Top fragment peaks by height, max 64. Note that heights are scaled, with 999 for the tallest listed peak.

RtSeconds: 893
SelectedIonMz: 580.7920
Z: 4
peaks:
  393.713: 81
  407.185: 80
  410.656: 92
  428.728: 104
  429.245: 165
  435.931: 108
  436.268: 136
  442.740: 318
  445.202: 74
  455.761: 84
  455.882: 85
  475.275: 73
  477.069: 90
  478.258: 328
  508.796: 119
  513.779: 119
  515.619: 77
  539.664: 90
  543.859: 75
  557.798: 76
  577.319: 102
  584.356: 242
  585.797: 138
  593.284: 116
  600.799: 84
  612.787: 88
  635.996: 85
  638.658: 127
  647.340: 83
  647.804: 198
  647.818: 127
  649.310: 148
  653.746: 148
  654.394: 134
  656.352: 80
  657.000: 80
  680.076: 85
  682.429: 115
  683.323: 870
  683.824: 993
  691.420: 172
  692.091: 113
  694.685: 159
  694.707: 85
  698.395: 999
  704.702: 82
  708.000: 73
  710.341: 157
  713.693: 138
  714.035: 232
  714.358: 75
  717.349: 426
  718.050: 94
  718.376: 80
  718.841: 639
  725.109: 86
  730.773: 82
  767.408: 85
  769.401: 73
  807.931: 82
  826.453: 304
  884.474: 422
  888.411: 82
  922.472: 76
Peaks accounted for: 647.804 is y13 2+, 683.323 is y14 2+, 455.882 is y14 3+, 718.841 is y15 2+, 717.349 is y22 3+, 584.356 is b6, 698.395 is b8, 884.474 is b9, 442.740 is b9 2+, 478.258 is b10 2+, 513.779 is b11 2+, 638.658 is b20 3+, 694.685 is b22 3+, 713.693 is b23 3+, 683.824 is y14 2+ M+1
Candidates:
1) AVVRASGGWAAASDSRKGGEPAGY	probable, 90%
Modifications: none
Calculated mass: 2319.1356 Da
Cleavages seen: 9 of 23
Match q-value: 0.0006
Species: Mus musculus
Observed mass: 2319.139 Da
Order taken from the database: A1-V2, V3-S6, A12-E20, P21-A22

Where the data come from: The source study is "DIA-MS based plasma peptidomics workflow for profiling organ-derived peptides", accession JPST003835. Sample organism: Mus musculus. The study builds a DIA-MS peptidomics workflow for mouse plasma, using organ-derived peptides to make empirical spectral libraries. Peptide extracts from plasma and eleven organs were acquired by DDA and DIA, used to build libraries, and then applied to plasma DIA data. Recorded for this sample: material: kidney; extract: endogenous peptide extract. The peptides under study were measured in the absence of a protease digestion step. What were the spectra measured on? timsTOF HT.